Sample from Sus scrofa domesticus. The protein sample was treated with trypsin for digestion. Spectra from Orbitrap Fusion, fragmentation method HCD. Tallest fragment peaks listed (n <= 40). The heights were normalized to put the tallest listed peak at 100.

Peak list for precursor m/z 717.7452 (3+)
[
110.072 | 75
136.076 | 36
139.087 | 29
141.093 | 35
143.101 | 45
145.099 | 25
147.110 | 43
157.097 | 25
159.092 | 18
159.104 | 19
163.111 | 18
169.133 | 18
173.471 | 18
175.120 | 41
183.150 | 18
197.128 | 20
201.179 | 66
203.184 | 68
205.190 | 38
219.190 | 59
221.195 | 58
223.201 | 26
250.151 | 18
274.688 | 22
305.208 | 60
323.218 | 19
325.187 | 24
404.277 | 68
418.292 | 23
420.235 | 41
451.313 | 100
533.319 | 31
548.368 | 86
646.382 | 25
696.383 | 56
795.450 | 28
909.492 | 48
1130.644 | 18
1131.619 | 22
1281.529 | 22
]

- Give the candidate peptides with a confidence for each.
  [+304.2054]-DLYVNIQPVQEPK[+304.2054]
Confidence: 0.99

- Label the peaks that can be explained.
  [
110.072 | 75 unknown
136.076 | 36 Imm-Y
139.087 | 29 unknown
141.093 | 35 unknown
143.101 | 45 unknown
145.099 | 25 unknown
147.110 | 43 unknown
157.097 | 25 unknown
159.092 | 18 unknown
159.104 | 19 unknown
163.111 | 18 unknown
169.133 | 18 unknown
173.471 | 18 unknown
175.120 | 41 unknown
183.150 | 18 unknown
197.128 | 20 unknown
201.179 | 66 unknown
203.184 | 68 unknown
205.190 | 38 unknown
219.190 | 59 unknown
221.195 | 58 unknown
223.201 | 26 unknown
250.151 | 18 unknown
274.688 | 22 y2²⁺
305.208 | 60 unknown
323.218 | 19 unknown
325.187 | 24 internal-QPV
404.277 | 68 unknown
418.292 | 23 unknown
420.235 | 41 b1
451.313 | 100 y1
533.319 | 31 b2
548.368 | 86 y2
646.382 | 25 unknown
696.383 | 56 b3
795.450 | 28 b4
909.492 | 48 b5
1130.644 | 18 unknown
1131.619 | 22 unknown
1281.529 | 22 unknown
]

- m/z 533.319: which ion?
  The signal at m/z 533.319 is annotated b2: the first 2 residues (DL), charge 1+.